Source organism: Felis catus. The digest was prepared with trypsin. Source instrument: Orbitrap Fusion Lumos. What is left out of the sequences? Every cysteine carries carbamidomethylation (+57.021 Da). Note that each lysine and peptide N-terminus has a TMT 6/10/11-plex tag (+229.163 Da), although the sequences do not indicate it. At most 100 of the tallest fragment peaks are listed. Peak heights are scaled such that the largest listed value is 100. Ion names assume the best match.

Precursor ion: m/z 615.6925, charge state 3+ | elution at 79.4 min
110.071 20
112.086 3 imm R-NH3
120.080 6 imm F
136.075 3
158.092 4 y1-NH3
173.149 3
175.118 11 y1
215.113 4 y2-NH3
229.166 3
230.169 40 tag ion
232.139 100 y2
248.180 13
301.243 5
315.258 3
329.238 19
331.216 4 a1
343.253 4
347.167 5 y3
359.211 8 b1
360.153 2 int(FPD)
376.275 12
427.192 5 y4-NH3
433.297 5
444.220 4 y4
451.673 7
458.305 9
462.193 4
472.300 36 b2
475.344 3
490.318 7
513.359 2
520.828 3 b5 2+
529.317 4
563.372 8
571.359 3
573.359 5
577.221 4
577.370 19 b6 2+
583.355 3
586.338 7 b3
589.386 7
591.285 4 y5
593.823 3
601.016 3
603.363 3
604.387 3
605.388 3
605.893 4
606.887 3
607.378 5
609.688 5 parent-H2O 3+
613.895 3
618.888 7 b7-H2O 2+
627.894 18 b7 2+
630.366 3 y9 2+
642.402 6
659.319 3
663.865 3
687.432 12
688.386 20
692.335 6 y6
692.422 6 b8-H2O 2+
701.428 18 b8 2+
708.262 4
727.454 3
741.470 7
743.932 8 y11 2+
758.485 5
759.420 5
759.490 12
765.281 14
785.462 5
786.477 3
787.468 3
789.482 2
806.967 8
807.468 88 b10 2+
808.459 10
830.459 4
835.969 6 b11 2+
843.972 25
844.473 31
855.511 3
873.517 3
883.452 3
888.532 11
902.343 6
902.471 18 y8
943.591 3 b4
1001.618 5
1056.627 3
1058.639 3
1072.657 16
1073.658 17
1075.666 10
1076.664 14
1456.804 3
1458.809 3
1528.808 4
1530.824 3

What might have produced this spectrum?
ELNKPITFPDGR
Match probability: 0.99

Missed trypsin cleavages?
None were missed.

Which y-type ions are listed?
y1, y2, y3, y4, y5, y6, y8, y9 and y11.

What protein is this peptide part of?
Cytochrome P450 family 4 subfamily A member 11 (CYP4A11, A0ABI7ZPL5), residues 392 to 403.

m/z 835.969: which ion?
The peak at m/z 835.969 is assigned to b11 2+, which represents the first 11 residues (ELNKPITFPDG), charge 2+.